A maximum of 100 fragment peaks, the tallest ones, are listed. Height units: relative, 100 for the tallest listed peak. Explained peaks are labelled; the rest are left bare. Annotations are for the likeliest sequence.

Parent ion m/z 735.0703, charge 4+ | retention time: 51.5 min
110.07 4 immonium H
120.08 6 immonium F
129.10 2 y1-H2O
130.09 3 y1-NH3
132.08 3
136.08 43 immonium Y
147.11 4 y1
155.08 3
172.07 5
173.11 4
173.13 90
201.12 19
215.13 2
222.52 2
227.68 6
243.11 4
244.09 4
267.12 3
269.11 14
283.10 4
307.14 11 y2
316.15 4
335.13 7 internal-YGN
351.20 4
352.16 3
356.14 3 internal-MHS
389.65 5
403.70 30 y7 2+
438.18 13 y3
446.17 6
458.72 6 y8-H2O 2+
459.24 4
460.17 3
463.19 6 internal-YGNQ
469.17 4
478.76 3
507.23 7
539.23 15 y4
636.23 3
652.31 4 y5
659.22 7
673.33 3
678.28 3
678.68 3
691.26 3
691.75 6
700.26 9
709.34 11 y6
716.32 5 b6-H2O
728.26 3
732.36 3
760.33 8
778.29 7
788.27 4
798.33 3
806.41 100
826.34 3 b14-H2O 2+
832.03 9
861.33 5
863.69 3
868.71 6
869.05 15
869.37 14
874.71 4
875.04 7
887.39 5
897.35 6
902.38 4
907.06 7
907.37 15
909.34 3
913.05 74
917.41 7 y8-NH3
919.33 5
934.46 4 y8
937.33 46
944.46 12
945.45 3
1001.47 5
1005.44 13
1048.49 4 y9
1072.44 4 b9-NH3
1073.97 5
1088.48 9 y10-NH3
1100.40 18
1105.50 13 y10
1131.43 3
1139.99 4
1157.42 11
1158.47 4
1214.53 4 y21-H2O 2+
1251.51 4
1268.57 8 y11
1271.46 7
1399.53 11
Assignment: FQESNKMHSMNGFMYGNQPGLTMC(+57.02)K (90%)
Calculated mass: 2936.2536 Da; Backbone bonds with an ion: 11 of 24; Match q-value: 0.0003; Organism: Homo sapiens; Precursor neutral mass: 2936.252 Da

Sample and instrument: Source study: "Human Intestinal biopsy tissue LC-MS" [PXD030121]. This sample is of Homo sapiens origin. Protease used: trypsin. The instrument was Orbitrap Exploris 480, and the fragmentation method was HCD.